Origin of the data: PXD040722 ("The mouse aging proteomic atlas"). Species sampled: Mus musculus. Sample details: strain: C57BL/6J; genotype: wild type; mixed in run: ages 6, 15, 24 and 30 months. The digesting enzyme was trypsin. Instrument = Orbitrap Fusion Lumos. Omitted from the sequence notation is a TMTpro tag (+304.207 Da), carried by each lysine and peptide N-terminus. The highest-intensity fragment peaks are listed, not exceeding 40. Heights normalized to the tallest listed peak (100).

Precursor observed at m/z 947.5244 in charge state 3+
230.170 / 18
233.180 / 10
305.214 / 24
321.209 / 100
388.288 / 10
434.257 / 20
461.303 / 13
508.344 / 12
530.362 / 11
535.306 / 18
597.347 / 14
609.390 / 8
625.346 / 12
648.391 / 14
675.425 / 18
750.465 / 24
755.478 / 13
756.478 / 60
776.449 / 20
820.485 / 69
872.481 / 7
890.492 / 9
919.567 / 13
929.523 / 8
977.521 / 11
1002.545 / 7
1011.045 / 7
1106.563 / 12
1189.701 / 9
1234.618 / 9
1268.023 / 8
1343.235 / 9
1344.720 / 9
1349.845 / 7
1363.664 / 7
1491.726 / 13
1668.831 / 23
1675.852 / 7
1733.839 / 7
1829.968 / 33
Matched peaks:
305.21  cleaved tag
434.26  b1
508.34  y2
535.31  b2
609.39  y3
648.39  b3
675.43  y7²⁺
755.48  int QPKP
776.45  b4
820.49  y5
872.48  b5-H2O
890.49  b5
977.52  b6
1011.05  b12²⁺
1106.56  b7
1234.62  b8
1349.85  y7
1363.66  b9
1491.73  b10
Sequence: ETLQNSEQEQPKPNTGK (prob. 99%)
Modified residues: only the fixed ones | Theoretical neutral mass: 2839.5497 Da | Mass error: +0.6 ppm | Matched intensity: 43% | Backbone bonds with an ion: 13 of 16 | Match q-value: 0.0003 | Species: Mus musculus | Neutral mass: 2839.551 Da | Order not shown by the fragments: P11-K12, P13-N14, G16-K17